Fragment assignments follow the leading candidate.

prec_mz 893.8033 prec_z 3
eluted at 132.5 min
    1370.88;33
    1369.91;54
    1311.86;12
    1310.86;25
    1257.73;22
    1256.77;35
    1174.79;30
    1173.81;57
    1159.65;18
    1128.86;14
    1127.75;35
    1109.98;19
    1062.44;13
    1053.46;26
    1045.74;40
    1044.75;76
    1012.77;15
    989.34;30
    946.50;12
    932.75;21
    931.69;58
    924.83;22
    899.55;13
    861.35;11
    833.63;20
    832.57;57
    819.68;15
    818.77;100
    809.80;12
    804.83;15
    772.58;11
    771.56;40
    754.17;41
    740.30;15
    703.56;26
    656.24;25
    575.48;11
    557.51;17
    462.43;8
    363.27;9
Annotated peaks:
m/z 363.27: y3
m/z 462.43: y4
m/z 575.48: y5
m/z 703.56: y6
m/z 832.57: y7
m/z 931.69: y8
m/z 1044.75: y9
m/z 1173.81: y10
m/z 1310.86: y11
m/z 656.24: y11^2
m/z 1062.44: y18^2
m/z 771.56: b7
m/z 899.55: b8
m/z 1127.75: b10
m/z 1256.77: b11
m/z 1369.91: b12
m/z 754.17: b13^2
m/z 818.77: b14^2
m/z 924.83: b16^2
m/z 989.34: b17^2
m/z 1109.98: b19^2
m/z 740.30: b19^3
m/z 557.51: b5 or y5-H2O
m/z 1012.77: y17^2 or b9
m/z 1053.46: b18^2 or y18-H2O^2
m/z 772.58: b7 isotope
m/z 833.63: y7 isotope
m/z 932.75: y8 isotope
m/z 1045.74: y9 isotope
m/z 1128.86: b10 isotope
m/z 1174.79: y10 isotope
m/z 1257.73: b11 isotope
m/z 1311.86: y11 isotope
m/z 1370.88: b12 isotope
Call: SVRVDVDQLDELHELVEQLVTSR
ID confidence: high, 99%
Could also be: none
Modified residues: none
Chemical formula: C114H191N33O41
Theoretical neutral mass: 2678.3875 Da
Precursor neutral mass: 2678.388 Da
Order not fixed by the main ion series: S1-D5, V6-D7, L9-D10, T21-R23

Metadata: Species sampled: Haloferax volcanii. The study maps the protein-protein interaction network of archaeal translation initiation factors and RNA polymerase subunits in Haloferax volcanii. N-terminally His6-tagged baits were overproduced in deletion or wild-type strains, affinity isolated under high salt, and co-isolated proteins identified by LC-MS/MS, with DHFR-overproducing and empty-vector strains as negative controls, in three biological replicates. Conditions of this sample: material: cytoplasmic extract, nickel affinity eluate; extract: His6-tag co-affinity isolation, tryptic digest. Digested with trypsin. Mass spectrometer LTQ Orbitrap Velos, fragmentation CID. MS2 resolution: low (0.5 m/z tolerance).